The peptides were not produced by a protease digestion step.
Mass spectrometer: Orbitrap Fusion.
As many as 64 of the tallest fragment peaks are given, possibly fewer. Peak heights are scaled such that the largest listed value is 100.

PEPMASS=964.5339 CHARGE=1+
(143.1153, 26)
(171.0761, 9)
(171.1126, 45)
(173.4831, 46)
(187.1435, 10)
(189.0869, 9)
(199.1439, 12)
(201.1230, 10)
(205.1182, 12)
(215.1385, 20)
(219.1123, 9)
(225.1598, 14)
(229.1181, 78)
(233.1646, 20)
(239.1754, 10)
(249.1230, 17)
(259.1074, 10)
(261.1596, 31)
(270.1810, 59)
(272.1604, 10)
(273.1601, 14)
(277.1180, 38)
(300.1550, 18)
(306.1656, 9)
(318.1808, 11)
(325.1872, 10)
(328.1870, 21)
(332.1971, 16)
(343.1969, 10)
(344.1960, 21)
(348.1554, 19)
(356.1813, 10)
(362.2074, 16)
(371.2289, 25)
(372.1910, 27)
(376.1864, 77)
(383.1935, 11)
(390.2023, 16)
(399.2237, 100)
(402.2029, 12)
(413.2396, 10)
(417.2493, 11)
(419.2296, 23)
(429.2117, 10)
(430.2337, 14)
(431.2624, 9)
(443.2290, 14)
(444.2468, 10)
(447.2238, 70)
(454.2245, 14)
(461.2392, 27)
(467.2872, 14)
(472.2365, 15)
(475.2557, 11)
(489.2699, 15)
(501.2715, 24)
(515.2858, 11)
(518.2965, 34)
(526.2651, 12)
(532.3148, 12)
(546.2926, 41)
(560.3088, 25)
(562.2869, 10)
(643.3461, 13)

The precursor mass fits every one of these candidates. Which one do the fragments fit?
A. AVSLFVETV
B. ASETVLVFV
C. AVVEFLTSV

The answer is AVVEFLTSV, option C. How many b and y ions does each candidate match? 3 for A, 0 for B and 6 for C.

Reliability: 0.98
Assignments:
143.1153 a2
171.1126 b2
205.1182 y2
270.1810 b3
306.1656 y3
328.1870 int. VVE
344.1960 int. FLT-H2O
362.2074 int. FLT
371.2289 a4
372.1910 int. EFL-H2O
376.1864 int. VEF
390.2023 int. EFL
399.2237 b4
475.2557 int. VVEF
489.2699 int. VEFL
518.2965 a5
546.2926 b5